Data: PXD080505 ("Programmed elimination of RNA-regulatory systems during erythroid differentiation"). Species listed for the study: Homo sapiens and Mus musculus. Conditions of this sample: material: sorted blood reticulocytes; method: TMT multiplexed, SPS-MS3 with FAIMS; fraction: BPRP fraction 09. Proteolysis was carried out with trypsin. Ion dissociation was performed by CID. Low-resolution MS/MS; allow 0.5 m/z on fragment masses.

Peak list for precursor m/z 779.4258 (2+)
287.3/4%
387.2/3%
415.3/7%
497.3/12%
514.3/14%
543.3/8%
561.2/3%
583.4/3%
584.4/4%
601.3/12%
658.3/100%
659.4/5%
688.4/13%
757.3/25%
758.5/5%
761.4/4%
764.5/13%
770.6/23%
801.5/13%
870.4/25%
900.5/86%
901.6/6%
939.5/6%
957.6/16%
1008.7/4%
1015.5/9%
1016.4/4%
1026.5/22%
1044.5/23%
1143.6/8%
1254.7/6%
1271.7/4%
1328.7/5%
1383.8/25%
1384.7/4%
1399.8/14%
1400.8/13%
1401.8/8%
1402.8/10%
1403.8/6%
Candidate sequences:
1) (+229.16)-GQQDVLSSPLER: 0.99
PTMs: a TMT 6/10/11-plex tag on the N-terminus | Elemental formula: C63[13C]4H113N18[15N]O23 | Calculated monoisotopic mass: 1556.8361 Da | Error: +0.6 ppm | Explained intensity: 86% | Backbone bonds with an ion: 10 of 11 | Residues the ladder does not order: P9-L10
Peak annotations:
- 287.3: b1
- 387.2: a2
- 415.3: b2
- 497.3: y4-NH3
- 514.3: y4
- 543.3: b3
- 583.4: y5-H2O
- 584.4: y5-NH3
- 601.3: y5
- 658.3: b4
- 659.4: b4 iso1
- 688.4: y6
- 757.3: b5
- 758.5: b5 iso1
- 770.6: parent-H2O++
- 801.5: y7
- 870.4: b6
- 900.5: y8
- 901.6: y8 iso1
- 939.5: b7-H2O
- 957.6: b7
- 1015.5: y9
- 1016.4: y9 iso1
- 1026.5: b8-H2O
- 1044.5: b8
- 1143.6: y10
- 1254.7: b10
- 1271.7: y11
- 1383.8: b11
- 1384.7: b11 iso1